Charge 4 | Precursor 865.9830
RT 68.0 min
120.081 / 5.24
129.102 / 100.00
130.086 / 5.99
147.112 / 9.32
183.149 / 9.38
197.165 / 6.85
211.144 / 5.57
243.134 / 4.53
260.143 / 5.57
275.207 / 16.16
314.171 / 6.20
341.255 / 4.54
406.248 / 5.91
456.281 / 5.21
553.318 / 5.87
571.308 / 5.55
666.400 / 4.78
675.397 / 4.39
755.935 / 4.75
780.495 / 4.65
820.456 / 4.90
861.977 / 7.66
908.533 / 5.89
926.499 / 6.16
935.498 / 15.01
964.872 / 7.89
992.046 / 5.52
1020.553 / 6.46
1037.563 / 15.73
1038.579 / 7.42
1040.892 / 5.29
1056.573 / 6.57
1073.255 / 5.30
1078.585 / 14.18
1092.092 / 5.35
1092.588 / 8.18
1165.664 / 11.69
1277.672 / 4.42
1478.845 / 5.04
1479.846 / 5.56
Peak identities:
- y1-H2O, 129.102
- y2, 275.207
- y8, 1037.563
- b16++, 935.498
- y27+++, 1078.585
- y9, 1165.664
- y1, 147.112
- b19++ isotope, 1092.588
- b15-H2O++, 861.977
- b18++, 1056.573
- y8-NH3, 1020.553
- internal IEA, 314.171
- b16-H2O++, 926.499
- y1-NH3, 130.086
- y3, 406.248
- y7, 908.533
- y4, 553.318
- internal MK, 260.143
- b2-NH3, 211.144
- y12 isotope, 1479.846
- b5, 571.308
- b17++, 992.046
- b19++, 1092.092
- y26+++, 1040.892
- immonium F, 120.081
- b4, 456.281
- y12, 1478.845
- b14++, 820.456
- y5, 666.400
- b13++, 755.935
- b3, 341.255
- internal LE, 243.134
- y11++, 675.397
Putative IDs: {"KVIDDTNITRLQLETEIEALKEELLFMKK": "99%"}
Modified residues: none
Error: +3.8 ppm
Intensity explained: 88%
Bonds covered: 18 of 28
From protein: Keratin, type I cytoskeletal 18 (KRT18, P05783)
Species: Homo sapiens

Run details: The sample was obtained from Homo sapiens. Sample details: clinical group: histologically normal; time: fetal; material: liver; extract: basic reversed-phase peptide fractionation; method: basic reversed-phase fractionation, LTQ Orbitrap Elite; fraction: 01. Peptides were generated by digestion with trypsin. Fragmentation technique: HCD.